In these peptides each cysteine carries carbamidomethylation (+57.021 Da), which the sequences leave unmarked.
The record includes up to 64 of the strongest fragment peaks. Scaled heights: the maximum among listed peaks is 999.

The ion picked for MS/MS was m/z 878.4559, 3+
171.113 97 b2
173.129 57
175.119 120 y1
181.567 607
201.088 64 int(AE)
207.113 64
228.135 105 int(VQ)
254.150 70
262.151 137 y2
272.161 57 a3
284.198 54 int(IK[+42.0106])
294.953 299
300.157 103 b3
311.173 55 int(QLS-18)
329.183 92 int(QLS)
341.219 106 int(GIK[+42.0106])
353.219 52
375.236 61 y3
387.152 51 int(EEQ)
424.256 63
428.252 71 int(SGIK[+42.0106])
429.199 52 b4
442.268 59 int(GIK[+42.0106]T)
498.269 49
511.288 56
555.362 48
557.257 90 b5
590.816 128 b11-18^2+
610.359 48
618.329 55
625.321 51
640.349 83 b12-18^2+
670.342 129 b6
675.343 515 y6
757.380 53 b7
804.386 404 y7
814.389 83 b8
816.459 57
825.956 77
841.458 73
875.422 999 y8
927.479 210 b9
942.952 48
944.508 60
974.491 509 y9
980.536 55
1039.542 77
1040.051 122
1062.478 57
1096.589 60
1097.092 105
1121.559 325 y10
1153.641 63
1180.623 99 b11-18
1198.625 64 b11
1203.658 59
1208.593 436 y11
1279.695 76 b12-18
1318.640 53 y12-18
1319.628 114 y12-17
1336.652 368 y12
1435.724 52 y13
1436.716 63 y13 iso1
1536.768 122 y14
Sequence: VAEEQLSGIK[+42.0106]TVQSFVAEGNELSR, 0.99
Modified residues: acetylation on K10
Molecular formula: C113H185N31O41
Monoisotopic mass: 2632.3344 Da
Precursor mass error: +4.3 ppm
Share of listed intensity explained: 72%
Bonds covered: 20 of 23
Protein's organism: Saccharomyces cerevisiae
Order not shown by the fragments: V1-A2, G19-E21

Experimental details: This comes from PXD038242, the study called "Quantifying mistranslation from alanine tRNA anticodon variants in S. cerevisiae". Taxon: Saccharomyces cerevisiae. Experimental condition: material: cells; medium: medium lacking leucine and uracil. The sample was digested using trypsin. Fragment spectra were generated by HCD and measured on Orbitrap Eclipse.